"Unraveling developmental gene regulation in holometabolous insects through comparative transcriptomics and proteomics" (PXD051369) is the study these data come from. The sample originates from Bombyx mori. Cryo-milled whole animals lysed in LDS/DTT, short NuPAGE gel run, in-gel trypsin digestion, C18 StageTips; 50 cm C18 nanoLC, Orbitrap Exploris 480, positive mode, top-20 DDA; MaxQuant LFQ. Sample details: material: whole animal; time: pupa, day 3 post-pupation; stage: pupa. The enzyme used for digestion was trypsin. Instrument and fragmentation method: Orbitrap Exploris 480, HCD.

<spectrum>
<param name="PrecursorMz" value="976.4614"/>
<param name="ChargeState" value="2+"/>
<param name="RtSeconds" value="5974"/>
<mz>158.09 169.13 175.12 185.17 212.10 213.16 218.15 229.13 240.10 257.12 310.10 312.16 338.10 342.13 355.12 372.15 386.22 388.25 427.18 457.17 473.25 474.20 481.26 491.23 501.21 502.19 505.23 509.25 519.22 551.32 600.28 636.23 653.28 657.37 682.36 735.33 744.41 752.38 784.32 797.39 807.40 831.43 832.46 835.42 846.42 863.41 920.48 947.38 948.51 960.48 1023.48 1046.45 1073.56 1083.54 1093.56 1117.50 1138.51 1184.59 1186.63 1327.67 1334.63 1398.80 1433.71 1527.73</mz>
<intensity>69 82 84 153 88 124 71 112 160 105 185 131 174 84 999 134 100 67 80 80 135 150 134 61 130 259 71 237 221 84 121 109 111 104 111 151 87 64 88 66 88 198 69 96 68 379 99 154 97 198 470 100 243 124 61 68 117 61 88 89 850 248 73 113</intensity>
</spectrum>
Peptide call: [+57.0215]-QADFVPVDPEDMYVAAK, doubtful
Marked peaks: 158.09 [a1] | 218.15 [y2] | 229.13 [a2] | 240.10 [b2-NH3] | 257.12 [b2] | 312.16 [internal-PVD] | 342.13 [internal-DPE] | 355.12 [b3-NH3] | 372.15 [b3] | 388.25 [y4] | 491.23 [a4] | 501.21 [b4-H2O] | 502.19 [b4-NH3] | 519.22 [b4] | 551.32 [y5] | 600.28 [b5-H2O] | 636.23 [internal-PEDMY] | 653.28 [internal-PVDPED] | 682.36 [y6] | 797.39 [y7] | 1023.48 [y9] | 1138.51 [y10] | 1334.63 [y12] | 1433.71 [y13]